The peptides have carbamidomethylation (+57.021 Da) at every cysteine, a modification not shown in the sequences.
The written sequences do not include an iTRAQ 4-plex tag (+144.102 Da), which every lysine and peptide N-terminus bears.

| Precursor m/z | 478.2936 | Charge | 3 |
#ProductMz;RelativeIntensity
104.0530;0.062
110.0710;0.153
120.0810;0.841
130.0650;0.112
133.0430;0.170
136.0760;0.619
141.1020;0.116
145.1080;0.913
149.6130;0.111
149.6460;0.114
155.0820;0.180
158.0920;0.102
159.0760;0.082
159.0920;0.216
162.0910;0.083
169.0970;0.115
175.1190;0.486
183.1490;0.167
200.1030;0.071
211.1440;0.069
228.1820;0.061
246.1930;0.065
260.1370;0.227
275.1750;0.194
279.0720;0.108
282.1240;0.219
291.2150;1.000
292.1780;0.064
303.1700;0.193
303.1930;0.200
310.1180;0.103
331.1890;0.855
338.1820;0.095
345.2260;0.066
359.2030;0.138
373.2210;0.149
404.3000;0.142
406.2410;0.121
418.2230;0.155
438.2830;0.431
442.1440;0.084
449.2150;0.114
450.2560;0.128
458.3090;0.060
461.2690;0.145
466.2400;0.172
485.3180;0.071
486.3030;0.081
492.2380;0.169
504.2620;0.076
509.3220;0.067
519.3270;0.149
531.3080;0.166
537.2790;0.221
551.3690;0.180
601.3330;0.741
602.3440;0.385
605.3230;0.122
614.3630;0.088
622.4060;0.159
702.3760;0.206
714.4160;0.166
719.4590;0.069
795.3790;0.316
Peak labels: 291.2150 [y1 +K], 438.2830 [y2 +F], 551.3690 [y3 +L], 622.4060 [y4 +A], 719.4590 [y5 +P], 260.1370 [b1 +D], 373.2210 [b2 +I], 486.3030 [b3 +I], 601.3330 [b4 +D], 714.4160 [b5 +L], 303.1930 [y4-NH3(2+)], 345.2260 [a2], 458.3090 [a3], 120.0810 [Imm-F], 145.1080 [whole tag]
Call: DIIDLPALFK
Estimated confidence: 99%
Not ruled out: -
PTMs: only the fixed ones | Formula: C63[13C]6H113N13[15N]2O17 | Calculated mass: 1431.8581 Da | Precursor error: +0.6 ppm | Bond coverage: 9 of 9 | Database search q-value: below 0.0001 | Protein match: Protein-arginine deiminase type-2 (Padi2, Q08642) | Species: Mus musculus | Observed mass: 1431.859 Da | Residues whose order the peaks leave open: none

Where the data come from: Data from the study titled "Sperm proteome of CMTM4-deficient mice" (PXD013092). The biological source of the sample is Mus musculus. Sample conditions: material: sperm; itraq mix: Cmtm4 knockout and wild type. Cleaved with trypsin. Spectrometer: Q Exactive.